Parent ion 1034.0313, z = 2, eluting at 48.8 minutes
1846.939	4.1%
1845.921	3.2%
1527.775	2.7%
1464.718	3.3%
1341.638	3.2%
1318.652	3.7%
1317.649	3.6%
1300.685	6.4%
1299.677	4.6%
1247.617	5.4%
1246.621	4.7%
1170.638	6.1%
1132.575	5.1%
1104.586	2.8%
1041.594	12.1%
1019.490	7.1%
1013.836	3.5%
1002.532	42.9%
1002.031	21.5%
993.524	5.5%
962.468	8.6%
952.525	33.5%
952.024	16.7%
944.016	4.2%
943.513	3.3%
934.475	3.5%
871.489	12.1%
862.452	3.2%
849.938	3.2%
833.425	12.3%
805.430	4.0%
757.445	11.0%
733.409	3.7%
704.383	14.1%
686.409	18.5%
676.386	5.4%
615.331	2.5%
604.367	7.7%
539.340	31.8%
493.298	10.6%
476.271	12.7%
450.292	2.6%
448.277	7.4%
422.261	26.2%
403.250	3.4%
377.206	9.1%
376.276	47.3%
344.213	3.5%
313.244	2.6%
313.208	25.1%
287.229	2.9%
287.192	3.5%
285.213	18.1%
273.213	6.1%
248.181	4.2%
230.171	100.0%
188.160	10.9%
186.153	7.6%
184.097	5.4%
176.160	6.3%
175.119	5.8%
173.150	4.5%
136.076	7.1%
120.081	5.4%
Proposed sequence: (tmt)-M(ox)YK(succ)EEGLNAFYK(tmt)
Chance of being right: 85%
Modified residues: a TMT 6/10/11-plex tag on the N-terminus, oxidation on M1, succinylation on K3 and a TMT 6/10/11-plex tag on K12
Elemental formula: C89[13C]8H145N17[15N]2O28S
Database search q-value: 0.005
Protein match: Solute carrier family 25 member 3 (Slc25a3, Q8VEM8)
Residues: 202-213
Order not fixed by the main ion series: Y2-K3, G6-L7
Assignments:
120.081 → F immonium
136.076 → Y immonium
230.171 → whole tag
376.276 → y1
377.206 → b1
476.271 → b2-CH4SO
539.340 → y2
686.409 → y3
704.383 → b3-CH4SO
757.445 → y4
833.425 → b4-CH4SO
871.489 → y5
962.468 → b5-CH4SO
1002.031 → prec-CH4SO^2
1002.532 → prec-CH4SO^2 isotope
1019.490 → b6-CH4SO
1041.594 → y7
1132.575 → b7-CH4SO
1170.638 → y8
1246.621 → b8-CH4SO
1247.617 → b8-CH4SO isotope
1299.677 → y9
1300.685 → y9 isotope
1317.649 → b9-CH4SO
1318.652 → b9-CH4SO isotope
1464.718 → b10-CH4SO

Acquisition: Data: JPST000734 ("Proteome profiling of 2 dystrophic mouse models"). Species: Mus musculus. Sample details: strain: C57BL/6 background; material: tibialis anterior muscle; health: mixed: healthy and Duchenne muscular dystrophy models; multiplexed genotypes: wild type, mdx, mdx52 (3 mice each); fraction: IEF fraction 36. Enzymatic digestion was performed using trypsin. Instrument used: Q Exactive. Fragmentation used: HCD.